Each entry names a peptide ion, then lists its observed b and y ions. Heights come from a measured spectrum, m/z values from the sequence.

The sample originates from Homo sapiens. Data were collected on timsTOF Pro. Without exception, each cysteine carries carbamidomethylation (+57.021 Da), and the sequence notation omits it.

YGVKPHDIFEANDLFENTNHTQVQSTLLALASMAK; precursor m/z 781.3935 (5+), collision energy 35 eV
310.675 393 y6^2+
436.222 244 y4
507.260 201 y5
529.277 275 b9^2+
593.798 444 b10^2+
620.344 779 y6
629.317 566 b11^2+
682.367 519 b6
691.381 472 y7
743.852 570 b13^2+
781.435 444 y15^2+
800.394 999 b14^2+
804.465 448 y8
873.928 484 b15^2+
917.549 334 y9
938.449 555 b16^2+
995.471 401 b17^2+
1018.597 102 y10
1057.547 35 b9
1079.052 366 y20^2+
1152.586 236 y21^2+
1335.633 370 b23^2+
1443.178 118 b25^2+

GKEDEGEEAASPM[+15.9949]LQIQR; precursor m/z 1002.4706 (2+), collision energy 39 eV
874.342 666 b8
901.492 986 y7
945.380 666 b9
988.524 973 y8
1016.417 295 b10
1130.599 999 y10

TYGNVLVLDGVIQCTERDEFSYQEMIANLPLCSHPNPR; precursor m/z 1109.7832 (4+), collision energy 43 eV
535.251 999 b5
539.267 949 y9^2+
648.335 629 b6
747.404 819 b7
860.488 250 b8
867.389 200 y7
1077.526 859 y9
1375.690 619 y12

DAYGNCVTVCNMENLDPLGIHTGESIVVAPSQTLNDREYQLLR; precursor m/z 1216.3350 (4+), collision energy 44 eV
350.135 943 b3
407.156 999 b4
521.199 509 b5
681.230 851 b6
780.298 389 b7
980.414 666 b9
1140.445 675 b10

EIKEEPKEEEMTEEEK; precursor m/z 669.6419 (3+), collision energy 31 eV
243.134 588 b2
276.155 617 y2
405.198 843 y3
492.256 815 b8^2+
621.298 418 b10^2+
629.314 659 b5
635.288 595 y5
689.806 730 y11^2+
726.367 135 b6
766.329 439 y6
818.848 673 y13^2+
854.462 631 b7
882.896 999 y14^2+
895.371 439 y7
930.906 404 b15^2+
1024.414 800 y8
1153.457 369 y9
1241.590 177 b10
1281.552 184 y10

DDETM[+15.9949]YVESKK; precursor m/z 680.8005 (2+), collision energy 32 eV
275.208 360 y2
360.104 764 b3
362.240 999 y3
590.351 543 y5
608.187 507 b5
753.414 514 y6
870.319 448 b7
900.450 955 y7
1001.497 514 y8

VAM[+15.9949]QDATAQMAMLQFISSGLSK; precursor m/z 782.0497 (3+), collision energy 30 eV
234.145 169 y2
347.229 256 y3
404.250 187 y4
446.207 229 b4
483.766 254 y9^2+
491.282 389 y5
540.308 428 y10^2+
561.234 320 b5
578.314 999 y6
605.829 201 y11^2+
632.271 130 b6
641.347 25 y12^2+
691.398 297 y7
733.319 242 b7
804.356 185 b8
838.467 206 y8
932.414 69 b9
966.525 137 y9
1014.000 53 y19^2+
1063.455 73 b10
1079.609 320 y10
1134.492 41 b11
1210.650 30 y11
1265.532 105 b12

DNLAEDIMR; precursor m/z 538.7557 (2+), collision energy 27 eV
230.077 473 b2
343.161 374 b3
419.243 616 y3
534.270 464 y4
663.313 999 y5
734.350 180 y6
847.434 445 y7

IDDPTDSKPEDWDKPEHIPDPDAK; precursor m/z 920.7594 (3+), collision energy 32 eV
218.150 297 y2
229.118 290 b2
344.145 434 b3
430.230 970 y4
542.246 65 b5
559.777 202 y10^2+
623.825 428 y11^2+
642.309 398 y6
657.273 255 b6
700.304 281 b12^2+
744.305 264 b7
755.393 189 y7
757.818 464 b13^2+
774.378 323 y13^2+
821.865 166 b14^2+
831.892 343 y14^2+
870.392 108 b15^2+
872.400 212 b8
892.452 323 y8
896.413 346 y15^2+
934.913 248 b16^2+
944.939 408 y16^2+
1003.442 219 b17^2+
1008.987 294 y17^2+
1052.503 222 y18^2+
1059.984 532 b18^2+
1098.495 95 b10
1110.016 144 y19^2+
1118.548 131 y10
1160.540 131 y20^2+
1166.024 999 b20^2+
1209.066 196 y21^2+
1213.522 173 b11
1214.551 160 b21^2+
1266.580 189 y22^2+
1272.064 284 b22^2+
1361.670 189 y12
1514.628 206 b13

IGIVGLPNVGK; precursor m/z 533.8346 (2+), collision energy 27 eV
284.197 871 b3
303.203 202 y3
383.265 369 b4
440.287 175 b5
514.298 999 y5
553.371 606 b6
627.382 498 y6
684.404 291 y7
783.472 871 y8
896.556 43 y9
953.578 148 y10

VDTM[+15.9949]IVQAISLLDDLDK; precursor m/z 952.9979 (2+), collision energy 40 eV
316.150 334 b3
375.224 241 y3
463.186 245 b4
490.251 284 y4
576.270 999 b5
605.278 638 y5
675.338 533 b6
718.362 443 y6
803.397 249 b7
831.446 350 y7
874.434 482 b8
918.478 307 y8
987.518 455 b9
1031.562 101 y9
1074.550 319 b10
1102.599 190 y10
1230.658 132 y11
1329.726 280 y12
1442.810 253 y13

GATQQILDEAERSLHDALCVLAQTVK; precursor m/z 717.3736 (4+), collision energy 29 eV
347.229 999 y3
475.287 803 y4
546.325 490 y5
599.315 424 b6
659.409 242 y6
827.426 483 b8
918.508 575 y8
1102.629 620 y10
1134.586 901 y20^2+

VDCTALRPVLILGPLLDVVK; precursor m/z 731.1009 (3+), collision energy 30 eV
375.133 745 b3
392.252 390 y7^2+
460.277 254 y4
563.308 709 b10^2+
619.850 367 b11^2+
676.392 372 b12^2+
704.903 999 b13^2+
783.497 532 y7
816.403 367 b7
823.042 715 y15^2+
840.519 757 y8
1125.609 254 b10